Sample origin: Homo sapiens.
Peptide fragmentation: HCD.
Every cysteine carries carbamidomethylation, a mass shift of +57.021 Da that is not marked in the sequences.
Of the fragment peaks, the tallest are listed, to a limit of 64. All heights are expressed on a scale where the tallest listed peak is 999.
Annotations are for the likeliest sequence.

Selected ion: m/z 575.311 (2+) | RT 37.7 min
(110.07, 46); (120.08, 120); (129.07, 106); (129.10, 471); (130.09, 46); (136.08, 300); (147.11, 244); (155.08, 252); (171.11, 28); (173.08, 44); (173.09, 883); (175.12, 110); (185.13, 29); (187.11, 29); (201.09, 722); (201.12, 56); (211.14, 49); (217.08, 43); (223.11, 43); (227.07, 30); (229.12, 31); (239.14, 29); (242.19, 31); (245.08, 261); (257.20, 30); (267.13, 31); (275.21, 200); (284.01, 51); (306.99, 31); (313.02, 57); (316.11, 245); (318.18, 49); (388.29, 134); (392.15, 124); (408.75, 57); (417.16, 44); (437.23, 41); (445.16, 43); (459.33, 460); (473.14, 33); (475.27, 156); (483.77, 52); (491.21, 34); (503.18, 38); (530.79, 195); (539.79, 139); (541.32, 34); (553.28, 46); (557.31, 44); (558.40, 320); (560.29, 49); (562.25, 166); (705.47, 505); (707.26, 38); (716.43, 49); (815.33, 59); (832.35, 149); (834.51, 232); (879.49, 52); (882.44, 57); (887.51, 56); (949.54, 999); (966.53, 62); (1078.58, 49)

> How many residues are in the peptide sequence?
A total of 10 residues.

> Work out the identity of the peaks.
y1 +K at 147.11, y2 +K at 275.21, y3 +L at 388.29, y4 +A at 459.33, y5 +V at 558.40, y6 +F at 705.47, y7 +E at 834.51, y8 +N(+0.98) at 949.54, y8^2 at 475.27, y9 +E at 1078.58, y9^2 at 539.79, b2 +AE at 201.09, b3 +N(+0.98) at 316.11, b4 +E at 445.16, y1-H2O at 129.10, y1-NH3 at 130.09, y2-H2O at 257.20, y7-H2O^2 at 408.75, y9-H2O^2 at 530.79, a2 at 173.09, a4 at 417.16, VA internal at 171.11, AL internal at 185.13, EN(+0.98)-CO internal at 217.08, EN(+0.98)-H2O internal at 227.07, LK internal at 242.19, EN(+0.98) internal at 245.08, FVA internal at 318.18, N(+0.98)EF internal at 392.15, N(+0.98)EFV internal at 491.21, immonium F at 120.08

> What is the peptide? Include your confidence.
{"AEN(+0.98)EFVALKK": 0.99}